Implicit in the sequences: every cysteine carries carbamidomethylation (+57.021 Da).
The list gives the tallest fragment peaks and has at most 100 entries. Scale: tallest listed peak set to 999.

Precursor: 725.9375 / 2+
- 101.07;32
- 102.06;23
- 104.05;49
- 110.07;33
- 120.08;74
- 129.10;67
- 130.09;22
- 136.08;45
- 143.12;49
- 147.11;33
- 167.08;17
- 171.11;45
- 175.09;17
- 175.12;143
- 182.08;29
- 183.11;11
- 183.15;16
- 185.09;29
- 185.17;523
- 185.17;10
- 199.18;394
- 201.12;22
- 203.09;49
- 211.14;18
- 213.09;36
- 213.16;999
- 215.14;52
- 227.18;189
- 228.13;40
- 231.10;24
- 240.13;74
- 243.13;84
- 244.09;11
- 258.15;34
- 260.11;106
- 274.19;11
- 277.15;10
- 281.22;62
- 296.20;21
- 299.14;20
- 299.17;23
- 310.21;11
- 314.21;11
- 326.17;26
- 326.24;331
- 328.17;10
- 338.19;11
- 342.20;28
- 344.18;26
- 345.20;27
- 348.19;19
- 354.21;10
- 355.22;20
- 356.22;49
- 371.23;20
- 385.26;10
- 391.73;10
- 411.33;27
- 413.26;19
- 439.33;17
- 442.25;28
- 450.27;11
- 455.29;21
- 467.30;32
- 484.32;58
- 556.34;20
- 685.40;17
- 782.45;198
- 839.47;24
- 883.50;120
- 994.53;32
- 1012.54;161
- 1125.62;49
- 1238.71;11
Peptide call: LVLIETPSNPLVR 99%
Monoisotopic mass: 1449.8555 Da
Explained intensity: 76%
Bond coverage: 9 of 12
Stretches of unproven order: L1-V2, S8-N9, P10-L11
Assignments:
y1	175.12
y2	274.19
y4	484.32
y6	685.40
y7	782.45
y7 2+	391.73
y8	883.50
y8 2+	442.25
y9	1012.54
y10	1125.62
y11	1238.71
b2	213.16
b3	326.24
b4	439.33
y4-NH3	467.30
y9-H2O	994.53
a2	185.17
a4	411.33
int(PS-H2O)	167.08
int(PL-CO)	183.15
int(PS)	185.09
int(LI-CO)	199.18
int(PL)	211.14
int(ET-H2O)	213.09
int(IE-CO)	215.14
int(LI)	227.18
int(ET)	231.10
int(IE)	243.13
int(PSN)	299.14
int(PLV)	310.21
int(IET-H2O)	326.17
int(IET)	344.18
int(LIE)	356.22
int(VLIE)	455.29
imm(E)	102.06

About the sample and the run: Taxonomy: Vibrio anguillarum. The enzyme used for digestion was trypsin. Mass spectrometer: Q Exactive. Fragmentation method: HCD.